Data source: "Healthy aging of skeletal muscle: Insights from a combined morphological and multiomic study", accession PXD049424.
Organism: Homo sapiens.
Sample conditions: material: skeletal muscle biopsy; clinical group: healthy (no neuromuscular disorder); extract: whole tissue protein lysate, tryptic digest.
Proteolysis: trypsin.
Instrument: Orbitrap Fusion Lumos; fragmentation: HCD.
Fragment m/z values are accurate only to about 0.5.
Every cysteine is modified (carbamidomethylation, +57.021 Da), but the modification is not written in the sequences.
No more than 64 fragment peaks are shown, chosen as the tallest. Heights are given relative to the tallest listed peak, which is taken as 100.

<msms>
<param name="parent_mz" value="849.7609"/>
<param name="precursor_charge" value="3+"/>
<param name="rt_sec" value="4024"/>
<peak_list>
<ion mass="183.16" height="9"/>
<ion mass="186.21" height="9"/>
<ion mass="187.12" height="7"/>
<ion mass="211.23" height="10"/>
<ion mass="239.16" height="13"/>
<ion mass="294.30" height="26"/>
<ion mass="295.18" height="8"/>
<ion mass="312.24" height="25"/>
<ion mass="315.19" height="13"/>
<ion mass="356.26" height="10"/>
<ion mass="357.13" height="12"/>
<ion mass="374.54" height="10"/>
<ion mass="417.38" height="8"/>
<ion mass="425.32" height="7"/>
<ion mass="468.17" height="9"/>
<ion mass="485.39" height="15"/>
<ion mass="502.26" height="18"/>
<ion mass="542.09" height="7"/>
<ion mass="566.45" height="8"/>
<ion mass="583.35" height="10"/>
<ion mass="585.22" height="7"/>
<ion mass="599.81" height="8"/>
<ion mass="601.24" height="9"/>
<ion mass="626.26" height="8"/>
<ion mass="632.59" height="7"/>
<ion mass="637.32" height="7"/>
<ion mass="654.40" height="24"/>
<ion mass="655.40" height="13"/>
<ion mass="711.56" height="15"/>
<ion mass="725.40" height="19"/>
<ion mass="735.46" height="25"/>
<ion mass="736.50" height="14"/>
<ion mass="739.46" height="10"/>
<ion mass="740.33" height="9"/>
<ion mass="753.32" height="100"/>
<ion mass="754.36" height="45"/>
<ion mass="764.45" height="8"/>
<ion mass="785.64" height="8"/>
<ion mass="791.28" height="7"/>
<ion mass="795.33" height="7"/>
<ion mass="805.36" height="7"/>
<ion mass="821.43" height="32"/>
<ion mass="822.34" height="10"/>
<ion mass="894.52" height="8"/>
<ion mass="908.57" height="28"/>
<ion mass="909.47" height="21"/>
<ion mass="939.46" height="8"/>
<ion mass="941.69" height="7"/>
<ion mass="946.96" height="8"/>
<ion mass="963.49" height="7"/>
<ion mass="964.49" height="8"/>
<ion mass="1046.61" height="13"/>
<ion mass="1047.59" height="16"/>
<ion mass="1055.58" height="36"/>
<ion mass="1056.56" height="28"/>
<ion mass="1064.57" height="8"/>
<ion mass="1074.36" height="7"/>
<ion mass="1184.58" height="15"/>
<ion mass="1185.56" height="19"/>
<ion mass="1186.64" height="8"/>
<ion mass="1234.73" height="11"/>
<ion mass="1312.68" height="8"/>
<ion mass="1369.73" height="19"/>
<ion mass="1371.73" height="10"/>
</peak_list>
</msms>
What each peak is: 502.26 -> y_4, 764.45 -> y_6 +YV, 821.43 -> y_7 +G, 908.57 -> y_8 +S, 1055.58 -> y_9 +F, 1184.58 -> y_10 +E, 1312.68 -> y_11 +Q, 1369.73 -> y_12 +G, 946.96 -> y_17(2+), 239.16 -> b_2 +TH, 468.17 -> b_4 +TQ, 654.40 -> b_6 +DA, 753.32 -> b_7 +V, 963.49 -> b_9 +PL, 1064.57 -> b_10 +T, 1234.73 -> b_12 +LG, 356.26 -> y_3-H2O, 485.39 -> y_4-NH3, 637.32 -> b_6-NH3, 735.46 -> b_7-H2O, 1046.61 -> b_10-H2O, 1047.59 -> b_10-NH3, 964.49 -> b_18-H2O(2+), 211.23 -> a_2, 312.24 -> a_3, 725.40 -> a_7, 583.35 -> b_5 or y_5-H2O, 655.40 -> b_6 M+1, 736.50 -> b_7-H2O M+1, 754.36 -> b_7 M+1, 822.34 -> y_7 M+1, 1056.56 -> y_9 M+1
Assignment: THTQDAVPLTLGQEFSGYVQQVK picked at isotope +1
Est. probability: 85%
Mods: none
Chemical formula: C113H176N30O37
Theoretical neutral mass: 2545.2813 Da
Intensity explained: 66%
Observed mass: 2546.261 Da (M+1 peak)